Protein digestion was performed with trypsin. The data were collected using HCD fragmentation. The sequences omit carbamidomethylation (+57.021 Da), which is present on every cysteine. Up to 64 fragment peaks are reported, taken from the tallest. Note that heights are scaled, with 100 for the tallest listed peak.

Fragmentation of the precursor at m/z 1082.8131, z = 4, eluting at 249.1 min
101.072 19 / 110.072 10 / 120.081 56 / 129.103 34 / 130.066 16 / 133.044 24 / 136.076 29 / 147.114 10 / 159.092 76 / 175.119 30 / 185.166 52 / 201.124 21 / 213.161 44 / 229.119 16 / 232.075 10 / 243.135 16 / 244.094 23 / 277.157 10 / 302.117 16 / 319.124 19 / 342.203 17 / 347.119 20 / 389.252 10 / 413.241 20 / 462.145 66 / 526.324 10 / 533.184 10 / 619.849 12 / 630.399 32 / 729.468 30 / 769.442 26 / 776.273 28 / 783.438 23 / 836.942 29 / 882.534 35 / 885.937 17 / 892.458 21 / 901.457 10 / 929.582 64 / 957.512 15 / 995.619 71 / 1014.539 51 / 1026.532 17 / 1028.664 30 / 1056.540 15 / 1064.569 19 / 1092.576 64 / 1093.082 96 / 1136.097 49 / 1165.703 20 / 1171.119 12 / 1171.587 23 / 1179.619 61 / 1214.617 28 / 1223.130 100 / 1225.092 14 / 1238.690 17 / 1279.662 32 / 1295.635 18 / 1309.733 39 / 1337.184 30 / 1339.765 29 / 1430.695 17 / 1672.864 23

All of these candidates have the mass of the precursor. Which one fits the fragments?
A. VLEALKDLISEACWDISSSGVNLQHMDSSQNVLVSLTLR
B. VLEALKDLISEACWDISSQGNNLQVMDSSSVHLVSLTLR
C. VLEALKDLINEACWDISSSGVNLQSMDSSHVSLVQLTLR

Candidate C: VLEALKDLINEACWDISSSGVNLQSMDSSHVSLVQLTLR. Count the b and y ions that match: 9 for A, 9 for B and 29 for C.

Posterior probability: 0.99
Peak labels:
imm(Q)	101.072
imm(H)	110.072
imm(C(cam))	133.044
imm(W)	159.092
y_1	175.119
a_2	185.166
int. IS	201.124
b_2	213.161
int. DL	229.119
int. AC	232.075
int. LE	243.135
int. NE	244.094
int. WD	302.117
int. SSSG	319.124
b_3	342.203
int. CW	347.119
y_3	389.252
b_4	413.241
int. CWD	462.145
b_5	526.324
int. ACWD	533.184
b_11++	619.849
y_5	630.399
y_6	729.468
b_7	769.442
y_15++	836.942
b_8	882.534
b_15++	885.937
y_16-NH3++	892.458
y_8	929.582
y_17++	957.512
b_9	995.619
y_18++	1014.539
y_9	1028.664
y_20++	1092.576
y_20++ isotope	1093.082
y_21++	1136.097
y_10	1165.703
y_22++	1179.619
y_23-NH3++	1214.617
y_23++	1223.130
b_11	1238.690
y_24++	1279.662
b_12	1309.733
y_25++	1337.184
y_12	1339.765
y_15	1672.864